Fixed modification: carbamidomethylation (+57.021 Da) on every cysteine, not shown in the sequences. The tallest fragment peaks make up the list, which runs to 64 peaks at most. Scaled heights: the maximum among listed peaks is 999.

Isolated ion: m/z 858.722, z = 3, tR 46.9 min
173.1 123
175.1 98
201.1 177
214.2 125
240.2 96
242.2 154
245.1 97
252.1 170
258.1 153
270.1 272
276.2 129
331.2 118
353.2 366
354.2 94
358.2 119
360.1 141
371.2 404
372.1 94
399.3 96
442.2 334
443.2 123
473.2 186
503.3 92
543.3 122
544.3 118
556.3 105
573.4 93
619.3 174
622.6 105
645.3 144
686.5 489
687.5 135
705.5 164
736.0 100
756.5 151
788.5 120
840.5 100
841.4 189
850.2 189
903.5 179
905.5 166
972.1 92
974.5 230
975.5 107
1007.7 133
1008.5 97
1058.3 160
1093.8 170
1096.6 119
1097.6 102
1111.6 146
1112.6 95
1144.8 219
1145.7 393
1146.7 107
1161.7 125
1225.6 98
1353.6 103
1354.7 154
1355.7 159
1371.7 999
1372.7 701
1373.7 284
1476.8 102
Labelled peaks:
* 276.2 = y2+
* 619.3 = y5+
* 756.5 = y6+
* 903.5 = y7+
* 974.5 = y8+
* 1111.6 = y9+
* 556.3 = y9++
* 1371.7 = y11+
* 686.5 = y11++
* 736.0 = y12++
* 972.1 = y16++
* 1007.7 = y17++
* 1058.3 = y18++
* 1093.8 = y19++
* 201.1 = b2+
* 1353.6 = y11-H2O+
* 905.5 = y15-H2O++
* 270.1 = b3-H2O+
* 371.2 = b4-H2O+
* 442.2 = b5-H2O+
* 543.3 = b6-H2O+
* 173.1 = a2+
* 372.1 = b4-H2O+ iso1
* 443.2 = b5-H2O+ iso1
* 975.5 = y8+ iso1
* 1112.6 = y9+ iso1
* 1372.7 = y11+ iso1
Suggested sequence: [Acetyl]-ASSTATADDELVPYHAFHNNDEK, high, 99%
PTMs: acetylation on the N-terminus
Molecular formula: C110H160N30O42
Bond coverage: 13 of 22
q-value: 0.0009
Neutral mass: 2573.144 Da
Residues the ladder does not order: A1-S2, S3-T4, D8-L11, P13-Y14, N19-D21, E22-K23

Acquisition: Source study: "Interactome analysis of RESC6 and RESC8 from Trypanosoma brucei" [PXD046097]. The sample originates from Trypanosoma brucei. Sample conditions: strain: procyclic form 29-13; material: mitochondrial extract; extract: streptavidin pulldown of biotinylated proteins; genotype: RESC8-TurboID, RESC14 RNAi. Digested with trypsin. The mass spectrometer used was Orbitrap Fusion Lumos, with HCD as the fragmentation method. Expect fragment mass errors of up to 0.5 m/z.